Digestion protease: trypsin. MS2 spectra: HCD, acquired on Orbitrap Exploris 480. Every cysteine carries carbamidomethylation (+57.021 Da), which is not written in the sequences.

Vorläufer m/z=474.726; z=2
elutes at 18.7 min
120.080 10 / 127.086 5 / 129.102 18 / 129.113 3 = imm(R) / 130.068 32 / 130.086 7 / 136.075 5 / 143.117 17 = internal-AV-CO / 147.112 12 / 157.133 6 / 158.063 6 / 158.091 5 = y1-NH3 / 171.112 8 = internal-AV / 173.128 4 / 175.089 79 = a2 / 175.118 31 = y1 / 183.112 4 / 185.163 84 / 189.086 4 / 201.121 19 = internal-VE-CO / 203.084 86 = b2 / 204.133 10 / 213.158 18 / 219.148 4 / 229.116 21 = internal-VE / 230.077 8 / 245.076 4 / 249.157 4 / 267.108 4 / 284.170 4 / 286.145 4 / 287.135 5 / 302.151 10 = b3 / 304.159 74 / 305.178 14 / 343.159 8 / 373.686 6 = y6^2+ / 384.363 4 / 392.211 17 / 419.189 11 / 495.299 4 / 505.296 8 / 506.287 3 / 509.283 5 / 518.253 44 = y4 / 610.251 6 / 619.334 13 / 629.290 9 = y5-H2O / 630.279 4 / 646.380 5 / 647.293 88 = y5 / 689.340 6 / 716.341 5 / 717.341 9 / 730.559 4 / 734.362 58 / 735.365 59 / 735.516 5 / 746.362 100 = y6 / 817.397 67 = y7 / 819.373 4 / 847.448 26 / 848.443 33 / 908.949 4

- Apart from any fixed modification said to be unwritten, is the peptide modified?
  Modifications to report: none.

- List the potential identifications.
  MAVELDDR (probable)

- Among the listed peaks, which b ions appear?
  b2 and b3.

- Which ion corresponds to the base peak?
  The peak at m/z 746.362 is assigned to y6, which represents the last 6 residues (VELDDR), charge 1+.

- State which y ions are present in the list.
  y1, y4, y5, y6 and y7.

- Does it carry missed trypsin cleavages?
  None were missed.